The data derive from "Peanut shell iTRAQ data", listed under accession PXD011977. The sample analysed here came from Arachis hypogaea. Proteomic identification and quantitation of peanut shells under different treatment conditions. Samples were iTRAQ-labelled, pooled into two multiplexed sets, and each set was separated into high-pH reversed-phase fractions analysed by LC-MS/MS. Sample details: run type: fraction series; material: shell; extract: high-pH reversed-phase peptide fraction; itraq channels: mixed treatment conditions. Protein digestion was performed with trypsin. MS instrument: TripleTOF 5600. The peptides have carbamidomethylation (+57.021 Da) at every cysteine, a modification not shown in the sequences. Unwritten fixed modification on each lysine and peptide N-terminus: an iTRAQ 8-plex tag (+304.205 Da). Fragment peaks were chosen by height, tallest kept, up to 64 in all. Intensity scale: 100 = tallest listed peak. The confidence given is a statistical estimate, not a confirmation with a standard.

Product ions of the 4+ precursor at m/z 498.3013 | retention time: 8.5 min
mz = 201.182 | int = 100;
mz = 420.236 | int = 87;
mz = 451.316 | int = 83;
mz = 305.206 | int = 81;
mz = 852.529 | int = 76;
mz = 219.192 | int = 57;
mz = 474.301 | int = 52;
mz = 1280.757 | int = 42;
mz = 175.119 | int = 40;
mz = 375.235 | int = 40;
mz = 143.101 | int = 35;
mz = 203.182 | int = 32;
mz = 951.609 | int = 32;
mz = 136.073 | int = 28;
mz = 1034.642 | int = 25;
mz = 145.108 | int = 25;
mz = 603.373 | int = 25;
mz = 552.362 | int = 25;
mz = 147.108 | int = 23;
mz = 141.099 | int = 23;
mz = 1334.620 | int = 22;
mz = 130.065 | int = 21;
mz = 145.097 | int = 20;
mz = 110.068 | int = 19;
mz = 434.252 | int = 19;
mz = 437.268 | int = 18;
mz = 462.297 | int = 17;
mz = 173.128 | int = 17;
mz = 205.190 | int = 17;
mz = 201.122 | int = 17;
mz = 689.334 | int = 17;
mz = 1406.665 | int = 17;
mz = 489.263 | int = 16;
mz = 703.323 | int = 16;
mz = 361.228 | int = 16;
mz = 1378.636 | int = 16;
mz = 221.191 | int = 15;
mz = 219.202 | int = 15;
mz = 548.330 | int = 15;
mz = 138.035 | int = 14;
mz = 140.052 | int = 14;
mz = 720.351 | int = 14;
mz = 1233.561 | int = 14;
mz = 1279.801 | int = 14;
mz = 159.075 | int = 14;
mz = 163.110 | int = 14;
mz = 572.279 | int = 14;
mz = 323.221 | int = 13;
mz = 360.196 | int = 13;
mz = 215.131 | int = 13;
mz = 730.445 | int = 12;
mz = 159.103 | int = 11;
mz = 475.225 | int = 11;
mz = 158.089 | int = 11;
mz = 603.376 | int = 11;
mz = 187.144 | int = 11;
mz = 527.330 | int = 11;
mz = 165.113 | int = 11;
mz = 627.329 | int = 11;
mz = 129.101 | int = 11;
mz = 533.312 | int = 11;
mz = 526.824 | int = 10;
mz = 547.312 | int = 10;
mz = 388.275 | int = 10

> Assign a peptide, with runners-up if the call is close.
DKVTLDASTK [99%]

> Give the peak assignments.
420.24 is b1 | 451.32 is y1 | 526.82 is b4++ | 527.33 is b4++ isotope | 552.36 is y2 | 852.53 is b2 | 951.61 is b3 | 1034.64 is b4-H2O | 1280.76 is b6

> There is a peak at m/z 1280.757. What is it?
The ion b6 gives the peak at m/z 1280.757; it corresponds to the first 6 residues (DKVTLD), charge 1+.

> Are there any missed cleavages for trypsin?
Cleavage was missed after K2, for a total of 1.